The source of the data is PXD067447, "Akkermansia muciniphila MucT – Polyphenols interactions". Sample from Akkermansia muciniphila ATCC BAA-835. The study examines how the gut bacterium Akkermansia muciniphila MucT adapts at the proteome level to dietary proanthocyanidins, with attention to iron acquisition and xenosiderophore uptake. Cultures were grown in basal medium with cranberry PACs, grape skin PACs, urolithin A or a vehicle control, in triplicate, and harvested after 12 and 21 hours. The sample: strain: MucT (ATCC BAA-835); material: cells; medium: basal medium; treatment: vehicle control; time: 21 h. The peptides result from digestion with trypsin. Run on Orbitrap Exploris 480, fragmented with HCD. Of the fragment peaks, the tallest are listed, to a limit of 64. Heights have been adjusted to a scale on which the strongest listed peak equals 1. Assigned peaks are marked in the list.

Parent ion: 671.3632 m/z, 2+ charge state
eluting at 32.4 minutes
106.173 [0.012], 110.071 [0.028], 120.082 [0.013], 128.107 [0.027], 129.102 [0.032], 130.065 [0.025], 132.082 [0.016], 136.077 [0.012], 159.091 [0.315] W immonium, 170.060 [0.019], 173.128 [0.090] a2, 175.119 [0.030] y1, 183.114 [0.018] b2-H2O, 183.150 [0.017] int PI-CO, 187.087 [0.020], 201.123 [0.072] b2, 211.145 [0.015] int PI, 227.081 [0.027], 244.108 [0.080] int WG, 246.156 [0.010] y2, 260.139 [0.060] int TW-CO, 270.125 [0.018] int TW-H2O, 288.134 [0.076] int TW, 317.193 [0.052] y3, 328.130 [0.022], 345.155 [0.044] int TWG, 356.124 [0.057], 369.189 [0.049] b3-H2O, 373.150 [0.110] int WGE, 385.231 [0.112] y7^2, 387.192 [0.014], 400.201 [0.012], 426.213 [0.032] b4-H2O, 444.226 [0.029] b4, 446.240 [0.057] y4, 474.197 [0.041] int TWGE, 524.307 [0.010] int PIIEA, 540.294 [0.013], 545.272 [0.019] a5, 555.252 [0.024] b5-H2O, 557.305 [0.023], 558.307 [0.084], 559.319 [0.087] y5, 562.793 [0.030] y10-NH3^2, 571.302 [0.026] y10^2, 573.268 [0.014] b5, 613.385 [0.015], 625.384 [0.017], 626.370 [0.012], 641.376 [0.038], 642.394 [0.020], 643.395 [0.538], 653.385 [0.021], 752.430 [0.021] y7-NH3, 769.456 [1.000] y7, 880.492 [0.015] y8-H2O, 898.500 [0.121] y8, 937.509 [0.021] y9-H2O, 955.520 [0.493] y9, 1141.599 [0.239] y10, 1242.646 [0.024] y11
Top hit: VTWGEPIIEAAR
Posterior probability: 0.99
Could also be: none
PTMs: none | Theoretical neutral mass: 1340.7089 Da | Matched intensity: 76% | Bonds covered: 10 of 11 | Taxon: Akkermansia muciniphila | Measured neutral mass: 1340.712 Da | Order not fixed by the main ion series: P6-I7